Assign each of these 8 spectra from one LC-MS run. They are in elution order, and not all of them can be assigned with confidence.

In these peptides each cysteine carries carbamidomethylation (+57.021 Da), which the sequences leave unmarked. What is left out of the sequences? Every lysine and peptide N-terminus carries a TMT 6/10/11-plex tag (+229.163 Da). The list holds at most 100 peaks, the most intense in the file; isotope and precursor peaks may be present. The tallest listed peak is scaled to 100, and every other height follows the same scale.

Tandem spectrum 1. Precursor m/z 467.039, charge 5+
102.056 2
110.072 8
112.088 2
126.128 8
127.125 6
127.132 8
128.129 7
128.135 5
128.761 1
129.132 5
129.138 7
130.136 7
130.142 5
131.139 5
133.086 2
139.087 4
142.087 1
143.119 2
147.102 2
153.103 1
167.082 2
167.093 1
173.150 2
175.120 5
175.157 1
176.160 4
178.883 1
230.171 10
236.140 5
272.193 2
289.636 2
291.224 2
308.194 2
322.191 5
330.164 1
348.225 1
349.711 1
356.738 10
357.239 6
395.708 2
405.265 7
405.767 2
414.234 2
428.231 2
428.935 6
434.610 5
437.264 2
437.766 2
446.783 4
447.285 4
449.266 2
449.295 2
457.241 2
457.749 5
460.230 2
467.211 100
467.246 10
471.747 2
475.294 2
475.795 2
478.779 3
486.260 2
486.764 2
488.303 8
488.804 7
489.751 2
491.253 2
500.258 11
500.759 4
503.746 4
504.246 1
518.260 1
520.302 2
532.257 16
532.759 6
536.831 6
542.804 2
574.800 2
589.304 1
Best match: RQEM[Oxidation]ESGITT[Phospho]PPKM[Oxidation]R - probable, 90% / RQEM[Oxidation]ESGIT[Phospho]TPPKM[Oxidation]R - outside chance, 5%
PTMs: oxidation on M4, phosphorylation on T10 and oxidation on M14
Organism: Mus musculus
Identified fragments (top candidate):
102.056: immonium E
112.088: immonium R-NH3
126.128: reporter
127.125: reporter
127.132: reporter
128.129: reporter
128.135: reporter
129.132: reporter
129.138: reporter
130.136: reporter
130.142: reporter
131.139: reporter
175.120: y(1)
230.171: cleaved tag
322.191: b(3)^2
395.708: b(4)^2
405.265: y(5)-CH4SO^2
405.767: y(5)-CH4SO^2+i
437.264: y(5)^2
460.230: b(5)^2
478.779: y(6)-H3PO4^2
503.746: b(6)^2
504.246: b(6)^2+i
532.257: b(7)^2
532.759: b(7)^2+i

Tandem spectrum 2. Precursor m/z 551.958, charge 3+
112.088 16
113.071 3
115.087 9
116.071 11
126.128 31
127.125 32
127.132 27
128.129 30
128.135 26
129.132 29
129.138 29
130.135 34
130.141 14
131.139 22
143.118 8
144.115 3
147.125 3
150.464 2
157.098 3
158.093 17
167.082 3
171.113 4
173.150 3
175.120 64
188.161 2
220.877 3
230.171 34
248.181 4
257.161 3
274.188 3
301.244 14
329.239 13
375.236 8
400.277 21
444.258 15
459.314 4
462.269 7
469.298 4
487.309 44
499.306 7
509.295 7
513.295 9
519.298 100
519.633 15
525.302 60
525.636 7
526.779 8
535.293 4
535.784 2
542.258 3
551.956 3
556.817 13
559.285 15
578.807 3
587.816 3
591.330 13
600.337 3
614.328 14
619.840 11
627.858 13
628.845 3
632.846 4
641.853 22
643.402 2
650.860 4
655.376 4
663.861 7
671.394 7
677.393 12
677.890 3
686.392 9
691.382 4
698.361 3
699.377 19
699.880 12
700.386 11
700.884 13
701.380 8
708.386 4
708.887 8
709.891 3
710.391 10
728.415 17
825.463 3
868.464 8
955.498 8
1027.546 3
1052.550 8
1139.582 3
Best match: VASPSGLRDS[Phospho]TVR - probable, 95%
PTMs: phosphorylation on S10
Organism: Mus musculus
Identified fragments:
112.088: immonium R-NH3
126.128: reporter
127.125: reporter
127.132: reporter
128.129: reporter
128.135: reporter
129.132: reporter
129.138: reporter
130.135: reporter
130.141: reporter
131.139: reporter
143.118: int GL-CO
158.093: y(1)-NH3
171.113: int GL
175.120: y(1)
230.171: cleaved tag
257.161: y(2)-NH3
274.188: y(2)
301.244: a(1)
329.239: b(1)
375.236: y(3)
400.277: b(2)
444.258: y(4)-H3PO4
459.314: a(3)
469.298: b(3)-H2O
487.309: b(3)
499.306: b(8)^2
519.298: precursor-H3PO4^3
519.633: precursor-H3PO4^3+i
535.293: y(10)-H3PO4^2
551.956: precursor^3
556.817: b(9)^2
559.285: y(5)-H3PO4
578.807: y(11)-H3PO4^2
591.330: b(10)-H3PO4^2
614.328: y(12)-H3PO4^2
641.853: b(11)-H3PO4^2
643.402: a(5)
671.394: b(5)
691.382: b(12)-H3PO4^2
728.415: b(6)

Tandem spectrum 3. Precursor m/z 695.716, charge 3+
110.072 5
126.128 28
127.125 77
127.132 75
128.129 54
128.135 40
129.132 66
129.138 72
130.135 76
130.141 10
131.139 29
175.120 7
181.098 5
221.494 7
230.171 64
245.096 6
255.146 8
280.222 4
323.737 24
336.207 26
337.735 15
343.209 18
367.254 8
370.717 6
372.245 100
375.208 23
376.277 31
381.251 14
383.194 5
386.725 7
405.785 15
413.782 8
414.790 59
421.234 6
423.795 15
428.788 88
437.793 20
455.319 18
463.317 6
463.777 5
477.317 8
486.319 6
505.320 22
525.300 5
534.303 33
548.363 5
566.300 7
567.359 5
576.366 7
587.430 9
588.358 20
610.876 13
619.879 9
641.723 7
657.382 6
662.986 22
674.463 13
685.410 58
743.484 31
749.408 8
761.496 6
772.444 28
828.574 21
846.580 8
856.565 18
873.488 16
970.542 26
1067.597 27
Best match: KSS[Phospho]LPPTSPM[Oxidation]EK - probable, 90%
PTMs: phosphorylation on S3 and oxidation on M10
Organism: Mus musculus
Identified fragments:
126.128: reporter
127.125: reporter
127.132: reporter
128.129: reporter
128.135: reporter
129.132: reporter
129.138: reporter
130.135: reporter
130.141: reporter
131.139: reporter
230.171: cleaved tag
337.735: b(2)^2
343.209: y(4)-CH4SO^2
372.245: b(3)-H3PO4^2
375.208: y(4)^2
376.277: y(1)
383.194: int PPTS
421.234: b(3)^2
428.788: b(4)-H3PO4^2
477.317: b(5)-H3PO4^2
505.320: y(2)
534.303: y(8)-CH4SO^2
566.300: y(8)^2
576.366: b(7)-H3PO4^2
587.430: b(1)
588.358: y(3)-CH4SO
619.879: b(8)-H3PO4^2
674.463: b(2)
685.410: y(4)-CH4SO
743.484: b(3)-H3PO4
749.408: y(4)
772.444: y(5)-CH4SO
856.565: b(4)-H3PO4
873.488: y(6)-CH4SO
970.542: y(7)-CH4SO
1067.597: y(8)-CH4SO

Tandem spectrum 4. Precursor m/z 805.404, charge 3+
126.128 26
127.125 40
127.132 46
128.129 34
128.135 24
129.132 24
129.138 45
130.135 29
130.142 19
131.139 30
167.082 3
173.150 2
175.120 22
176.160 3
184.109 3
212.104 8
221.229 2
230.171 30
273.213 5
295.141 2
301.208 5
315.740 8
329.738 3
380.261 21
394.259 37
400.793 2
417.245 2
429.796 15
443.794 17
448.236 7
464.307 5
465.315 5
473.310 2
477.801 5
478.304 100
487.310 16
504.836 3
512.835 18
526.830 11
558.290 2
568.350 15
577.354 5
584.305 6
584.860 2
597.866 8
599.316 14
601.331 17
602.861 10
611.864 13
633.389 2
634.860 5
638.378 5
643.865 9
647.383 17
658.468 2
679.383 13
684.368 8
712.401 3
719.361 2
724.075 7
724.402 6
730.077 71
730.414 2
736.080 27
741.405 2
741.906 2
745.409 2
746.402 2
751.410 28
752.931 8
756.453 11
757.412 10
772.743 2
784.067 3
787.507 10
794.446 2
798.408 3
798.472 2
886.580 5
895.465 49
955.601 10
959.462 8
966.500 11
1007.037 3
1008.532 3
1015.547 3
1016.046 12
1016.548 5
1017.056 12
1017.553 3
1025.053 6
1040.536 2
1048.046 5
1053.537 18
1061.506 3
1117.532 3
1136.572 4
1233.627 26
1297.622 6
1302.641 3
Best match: AKEVS[Phospho]PM[Oxidation]SAPNM[Oxidation]PSIER - probable, 90% / AKEVSPM[Oxidation]S[Phospho]APNM[Oxidation]PSIER - outside chance, 10%
PTMs: phosphorylation on S5, oxidation on M7 and oxidation on M12
Organism: Mus musculus
Identified fragments (top candidate):
126.128: reporter
127.125: reporter
127.132: reporter
128.129: reporter
128.135: reporter
129.132: reporter
129.138: reporter
130.135: reporter
130.142: reporter
131.139: reporter
175.120: y(1)
230.171: cleaved tag
273.213: a(1)
301.208: b(1)
329.738: b(2)^2
394.259: b(3)^2
417.245: y(3)
443.794: b(4)^2
478.304: b(5)-H3PO4^2
526.830: b(6)-H3PO4^2
584.305: y(5)-NH3
601.331: y(5)
643.865: b(8)-H3PO4^2
658.468: b(2)
679.383: b(9)-H3PO4^2
684.368: y(6)-CH4SO
719.361: b(9)-H2O^2
784.067: precursor-CH4SO^3
787.507: b(3)
798.408: y(7)-CH4SO
886.580: b(4)
895.465: y(8)-CH4SO
955.601: b(5)-H3PO4
959.462: y(8)
966.500: y(9)-CH4SO
1007.037: b(15)-H3PO4^2
1053.537: y(10)-CH4SO
1117.532: y(10)
1297.622: y(12)-CH4SO

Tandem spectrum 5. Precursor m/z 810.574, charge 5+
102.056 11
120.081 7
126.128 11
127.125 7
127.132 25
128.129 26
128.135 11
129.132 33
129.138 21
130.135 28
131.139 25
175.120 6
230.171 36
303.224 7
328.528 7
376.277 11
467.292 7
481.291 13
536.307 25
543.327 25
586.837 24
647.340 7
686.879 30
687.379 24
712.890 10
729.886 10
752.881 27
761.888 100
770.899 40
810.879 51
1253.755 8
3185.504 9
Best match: KAESSPNAEPSDEGNSREHS[Phospho]AGSCTNFQCK - outside chance, 15% / KAESSPNAEPSDEGNS[Phospho]REHSAGSCTNFQCK - outside chance, 10% / KAESSPNAEPSDEGNSREHSAGS[Phospho]CTNFQCK - outside chance, 10% / KAESSPNAEPS[Phospho]DEGNSREHSAGSCTNFQCK - outside chance, 10% / something else - uncertain, 55%
Identified fragments (top candidate):
102.056: immonium E
120.081: immonium F
126.128: reporter
127.125: reporter
127.132: reporter
128.129: reporter
128.135: reporter
129.132: reporter
129.138: reporter
130.135: reporter
131.139: reporter
230.171: cleaved tag
376.277: y(1)
481.291: b(5)^2
536.307: y(2)
586.837: b(7)^2
647.340: y(3)-NH3
686.879: b(9)^2
687.379: b(9)^2+i

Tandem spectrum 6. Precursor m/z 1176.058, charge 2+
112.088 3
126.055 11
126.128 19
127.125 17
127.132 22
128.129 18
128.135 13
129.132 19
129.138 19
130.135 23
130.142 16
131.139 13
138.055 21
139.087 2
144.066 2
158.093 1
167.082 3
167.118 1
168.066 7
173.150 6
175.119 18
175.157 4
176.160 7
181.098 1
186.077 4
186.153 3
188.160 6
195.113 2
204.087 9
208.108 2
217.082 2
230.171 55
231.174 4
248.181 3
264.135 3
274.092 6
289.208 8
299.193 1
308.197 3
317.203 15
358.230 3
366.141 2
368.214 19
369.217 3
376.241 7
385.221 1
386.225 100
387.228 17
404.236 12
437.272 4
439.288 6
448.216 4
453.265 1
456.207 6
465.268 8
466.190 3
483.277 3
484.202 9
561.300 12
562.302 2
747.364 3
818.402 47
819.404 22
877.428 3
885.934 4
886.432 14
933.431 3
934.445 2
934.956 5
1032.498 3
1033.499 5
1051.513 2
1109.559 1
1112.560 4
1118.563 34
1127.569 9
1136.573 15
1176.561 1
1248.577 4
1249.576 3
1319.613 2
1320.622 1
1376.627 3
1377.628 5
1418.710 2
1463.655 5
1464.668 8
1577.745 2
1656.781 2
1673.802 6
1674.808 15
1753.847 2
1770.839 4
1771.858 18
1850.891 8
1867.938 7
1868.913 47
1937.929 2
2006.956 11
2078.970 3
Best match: SS[Phospho]PPPLSGASEVDAGELGSER - probable, 95%
PTMs: phosphorylation on S2
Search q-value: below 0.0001
Organism: Mus musculus
Identified fragments:
112.088: immonium R-NH3
126.128: reporter
127.125: reporter
127.132: reporter
128.129: reporter
128.135: reporter
129.132: reporter
129.138: reporter
130.135: reporter
130.142: reporter
131.139: reporter
158.093: y(1)-NH3
167.118: int PP-CO
175.119: y(1)
195.113: int PP
217.082: int SE
230.171: cleaved tag
231.174: cleaved tag+i
289.208: a(1)
308.197: int PPL
317.203: b(1)
386.225: b(2)-H3PO4
387.228: b(2)-H3PO4+i
448.216: y(4)
456.207: a(2)
466.190: b(2)-H2O
483.277: b(3)-H3PO4
484.202: b(2)
561.300: y(5)
562.302: y(5)+i
747.364: y(7)
818.402: y(8)
819.404: y(8)+i
885.934: y(18)^2
933.431: y(9)
1032.498: b(8)
1248.577: y(12)
1249.576: y(12)+i
1319.613: b(11)
1320.622: b(11)+i
1376.627: y(14)
1377.628: y(14)+i
1463.655: y(15)
1656.781: y(17)-NH3
1673.802: y(17)
1850.891: y(19)-NH3

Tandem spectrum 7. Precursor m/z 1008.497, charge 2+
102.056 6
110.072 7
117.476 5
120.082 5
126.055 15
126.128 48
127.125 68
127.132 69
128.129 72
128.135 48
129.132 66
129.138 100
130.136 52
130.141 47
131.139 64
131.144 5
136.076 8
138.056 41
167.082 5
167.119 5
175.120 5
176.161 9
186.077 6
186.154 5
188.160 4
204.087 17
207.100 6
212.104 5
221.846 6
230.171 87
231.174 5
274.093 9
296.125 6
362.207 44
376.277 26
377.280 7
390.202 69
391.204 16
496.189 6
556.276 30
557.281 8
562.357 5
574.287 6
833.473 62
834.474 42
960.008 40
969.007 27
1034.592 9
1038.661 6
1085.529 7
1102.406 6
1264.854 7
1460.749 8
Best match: CPSPT[Phospho]MSLPSSWK - outside chance, 30% / CPS[Phospho]PTMSLPSSWK - outside chance, 30% / CPSPTMS[Phospho]LPSSWK - outside chance, 25%
Organism: Mus musculus
Identified fragments (top candidate):
126.128: reporter
127.125: reporter
127.132: reporter
128.129: reporter
128.135: reporter
129.132: reporter
129.138: reporter
130.136: reporter
130.141: reporter
131.139: reporter
131.144: reporter
230.171: cleaved tag
231.174: cleaved tag+i
362.207: a(1)
376.277: y(1)
377.280: y(1)+i
390.202: b(1)
391.204: b(1)+i
556.276: b(3)-H2O
557.281: b(3)-H2O+i
562.357: y(2)
574.287: b(3)
833.473: y(5)
834.474: y(5)+i
1085.529: b(8)-H3PO4

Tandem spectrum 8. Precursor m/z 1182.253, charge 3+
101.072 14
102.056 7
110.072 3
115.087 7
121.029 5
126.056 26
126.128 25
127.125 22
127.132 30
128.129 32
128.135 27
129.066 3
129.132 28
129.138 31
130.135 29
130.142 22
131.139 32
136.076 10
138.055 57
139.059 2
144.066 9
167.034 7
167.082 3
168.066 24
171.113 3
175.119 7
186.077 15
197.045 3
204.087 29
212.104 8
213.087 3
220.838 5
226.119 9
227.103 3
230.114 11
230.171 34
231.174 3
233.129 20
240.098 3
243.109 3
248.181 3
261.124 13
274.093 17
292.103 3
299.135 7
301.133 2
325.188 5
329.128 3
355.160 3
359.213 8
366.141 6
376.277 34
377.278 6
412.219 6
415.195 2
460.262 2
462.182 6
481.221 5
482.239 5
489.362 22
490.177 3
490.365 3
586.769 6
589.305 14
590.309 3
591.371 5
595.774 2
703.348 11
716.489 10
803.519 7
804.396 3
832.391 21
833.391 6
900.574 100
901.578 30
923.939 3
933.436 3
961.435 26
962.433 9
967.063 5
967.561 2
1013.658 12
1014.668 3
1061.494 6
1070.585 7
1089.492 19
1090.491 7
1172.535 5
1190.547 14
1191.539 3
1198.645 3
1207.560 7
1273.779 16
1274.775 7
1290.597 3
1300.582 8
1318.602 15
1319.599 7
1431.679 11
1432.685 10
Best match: ETENEEQTQLTQNAVS[Phospho]CPYLPSNLLK - probable, 90% / ETENEEQTQLT[Phospho]QNAVSCPYLPSNLLK - outside chance, 5%
PTMs: phosphorylation on S16
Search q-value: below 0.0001
Organism: Mus musculus
Identified fragments (top candidate):
101.072: immonium Q
102.056: immonium E
126.128: reporter
127.125: reporter
127.132: reporter
128.129: reporter
128.135: reporter
129.132: reporter
129.138: reporter
130.135: reporter
130.142: reporter
131.139: reporter
136.076: immonium Y
171.113: int AV
212.104: int QT-H2O
230.114: int QT
230.171: cleaved tag
231.174: cleaved tag+i
233.129: int PY-CO
243.109: int QN
261.124: int PY
299.135: int PSN
359.213: b(1)
376.277: y(1)
377.278: y(1)+i
412.219: int LPSN
415.195: int TQNA
460.262: b(2)
489.362: y(2)
490.365: y(2)+i
589.305: b(3)
590.309: b(3)+i
703.348: b(4)
716.489: y(4)
803.519: y(5)
804.396: a(5)
832.391: b(5)
833.391: b(5)+i
900.574: y(6)
901.578: y(6)+i
933.436: a(6)
961.435: b(6)
962.433: b(6)+i
1013.658: y(7)
1014.668: y(7)+i
1061.494: a(7)
1089.492: b(7)
1090.491: b(7)+i
1172.535: b(8)-H2O
1190.547: b(8)
1273.779: y(9)
1274.775: y(9)+i
1290.597: a(9)
1300.582: b(9)-H2O
1318.602: b(9)
1319.599: b(9)+i
1431.679: b(10)
1432.685: b(10)+i

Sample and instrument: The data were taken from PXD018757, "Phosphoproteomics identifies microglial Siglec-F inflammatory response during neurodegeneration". The sample comes from Mus musculus. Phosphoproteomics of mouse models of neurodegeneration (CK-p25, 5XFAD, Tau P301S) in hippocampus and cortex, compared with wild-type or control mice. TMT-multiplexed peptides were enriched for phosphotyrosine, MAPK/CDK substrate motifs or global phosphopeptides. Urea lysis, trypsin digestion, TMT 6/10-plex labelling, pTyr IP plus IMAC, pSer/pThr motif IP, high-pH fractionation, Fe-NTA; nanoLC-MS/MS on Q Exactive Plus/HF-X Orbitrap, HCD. Conditions of this sample: method: TMT labelled, phosphopeptide enrichment, LC-MS/MS. Digestion was done with trypsin. Fragmentation was carried out by HCD.